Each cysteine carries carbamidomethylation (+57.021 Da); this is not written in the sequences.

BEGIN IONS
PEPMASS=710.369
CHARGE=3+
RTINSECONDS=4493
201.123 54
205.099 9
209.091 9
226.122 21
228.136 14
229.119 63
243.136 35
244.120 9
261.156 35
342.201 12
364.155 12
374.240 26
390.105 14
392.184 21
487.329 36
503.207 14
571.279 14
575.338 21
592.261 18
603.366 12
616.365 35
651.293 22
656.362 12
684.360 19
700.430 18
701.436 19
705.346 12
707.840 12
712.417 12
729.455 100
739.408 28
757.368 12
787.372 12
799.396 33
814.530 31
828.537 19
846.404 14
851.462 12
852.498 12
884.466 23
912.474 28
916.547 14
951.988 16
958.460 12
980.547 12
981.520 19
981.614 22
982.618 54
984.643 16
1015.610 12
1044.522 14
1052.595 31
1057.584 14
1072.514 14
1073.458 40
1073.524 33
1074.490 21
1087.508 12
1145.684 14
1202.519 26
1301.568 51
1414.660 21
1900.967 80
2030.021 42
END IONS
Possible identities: {"VEGELRDICNDVLELLNK": 0.99}
Modified residues: only the fixed ones
Calculated mass: 2128.0834 Da
Explained intensity: 47%
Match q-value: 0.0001
Fragment assignments: 201.123: a2, 228.136: internal LN, 229.119: b2, 261.156: y2, 342.201: internal VLE, 374.240: y3, 390.105: internal CND, 487.329: y4, 616.365: y5, 651.293: b11^2+, 684.360: b6, 712.417: y6-NH3, 729.455: y6, 757.368: b13^2+, 799.396: b7, 912.474: b8, 1057.584: y9, 1072.514: b9, 1301.568: b11, 1900.967: y16, 2030.021: y17

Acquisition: Organism: Oncorhynchus mykiss. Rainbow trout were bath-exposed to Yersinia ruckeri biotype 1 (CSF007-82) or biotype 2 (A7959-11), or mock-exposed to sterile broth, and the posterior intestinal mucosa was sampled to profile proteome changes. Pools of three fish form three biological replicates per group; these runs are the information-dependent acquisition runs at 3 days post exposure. Sample details: material: posterior intestinal mucosa; treatment: mock exposure (sterile tryptic soya broth); time: 3 days post exposure; extract: FASP tryptic digest. Digestion was done with trypsin. Tandem mass spectra were obtained on TripleTOF 5600.